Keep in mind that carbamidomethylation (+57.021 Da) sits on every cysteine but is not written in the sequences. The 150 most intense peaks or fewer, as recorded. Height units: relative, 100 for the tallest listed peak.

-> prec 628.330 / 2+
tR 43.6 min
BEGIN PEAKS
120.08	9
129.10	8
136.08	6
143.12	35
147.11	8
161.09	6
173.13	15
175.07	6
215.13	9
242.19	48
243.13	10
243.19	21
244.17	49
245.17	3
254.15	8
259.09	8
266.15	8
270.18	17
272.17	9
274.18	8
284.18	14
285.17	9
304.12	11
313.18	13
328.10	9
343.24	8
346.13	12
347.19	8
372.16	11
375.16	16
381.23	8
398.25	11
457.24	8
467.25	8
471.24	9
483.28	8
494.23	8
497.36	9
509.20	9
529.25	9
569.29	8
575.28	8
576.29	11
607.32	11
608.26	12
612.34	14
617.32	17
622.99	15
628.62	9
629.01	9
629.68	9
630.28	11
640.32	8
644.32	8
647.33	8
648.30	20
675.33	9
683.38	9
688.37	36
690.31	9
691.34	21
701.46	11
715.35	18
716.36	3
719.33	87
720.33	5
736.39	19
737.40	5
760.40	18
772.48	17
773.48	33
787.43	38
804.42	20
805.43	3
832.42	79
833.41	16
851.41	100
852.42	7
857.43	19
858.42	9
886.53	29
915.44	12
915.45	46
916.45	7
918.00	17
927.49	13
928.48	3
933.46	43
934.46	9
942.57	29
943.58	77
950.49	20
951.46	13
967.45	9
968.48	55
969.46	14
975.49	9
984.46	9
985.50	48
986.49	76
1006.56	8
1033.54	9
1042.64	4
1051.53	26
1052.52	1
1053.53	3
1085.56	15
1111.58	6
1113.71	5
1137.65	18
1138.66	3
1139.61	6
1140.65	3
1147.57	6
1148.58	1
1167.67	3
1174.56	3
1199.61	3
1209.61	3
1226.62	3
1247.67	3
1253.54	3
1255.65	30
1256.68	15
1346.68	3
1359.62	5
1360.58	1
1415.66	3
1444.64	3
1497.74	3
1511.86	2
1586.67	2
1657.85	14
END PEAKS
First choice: no reliable match

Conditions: Protein cleavage by trypsin.